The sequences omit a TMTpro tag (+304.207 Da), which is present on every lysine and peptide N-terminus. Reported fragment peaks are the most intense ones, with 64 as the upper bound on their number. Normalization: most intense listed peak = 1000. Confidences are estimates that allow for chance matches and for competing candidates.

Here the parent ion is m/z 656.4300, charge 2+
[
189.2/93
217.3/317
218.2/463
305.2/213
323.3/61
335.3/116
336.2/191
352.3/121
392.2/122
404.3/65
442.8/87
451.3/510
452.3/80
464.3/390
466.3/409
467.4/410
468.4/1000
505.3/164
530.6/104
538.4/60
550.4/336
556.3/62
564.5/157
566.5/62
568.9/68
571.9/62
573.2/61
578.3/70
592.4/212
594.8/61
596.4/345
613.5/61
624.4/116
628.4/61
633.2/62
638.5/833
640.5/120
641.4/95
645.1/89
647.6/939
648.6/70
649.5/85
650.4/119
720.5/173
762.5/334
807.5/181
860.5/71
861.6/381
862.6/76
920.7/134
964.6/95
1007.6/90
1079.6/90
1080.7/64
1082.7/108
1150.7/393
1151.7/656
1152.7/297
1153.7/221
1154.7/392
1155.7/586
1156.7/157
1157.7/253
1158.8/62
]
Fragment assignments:
y1	451.3
y2	550.4
y4	720.5
y5	807.5
y5(2+)	404.3
y6	920.7
b1	392.2
b2	505.3
b3	592.4
b4	649.5
b5	762.5
b6	861.6
a3	564.5
p-H2O(2+)	647.6
y1 13C	452.3
b6 13C	862.6
Potential peptides:
* SLSGIVK [0.98]
Modifications: only the fixed ones
Mass error: +2.7 ppm
Explained intensity: 28%
Backbone bonds with an ion: 6 of 6
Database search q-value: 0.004
Protein: Staphylococcal nuclease domain-containing protein 1 (Tudor-SN, Q9W0S7)
Residues: 24-30
Protein's organism: Drosophila melanogaster
Order not fixed by the main ion series: none

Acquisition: The biological source of the sample is Drosophila melanogaster. The study maps proteins in proximity to the receptor tyrosine kinase Alk in the Drosophila larval brain by in vivo proximity labelling with BirA*, TurboID and miniTurbo fused to endogenous Alk via CRISPR/Cas9 knock-in. Biotinylated proteins were enriched on streptavidin and quantified by multiplexed TMTpro LC-MS/MS against control brains. Digest: trypsin. MS2 spectra: CID, acquired on Orbitrap Fusion Lumos. The fragment scans are low resolution (about ±0.5 m/z).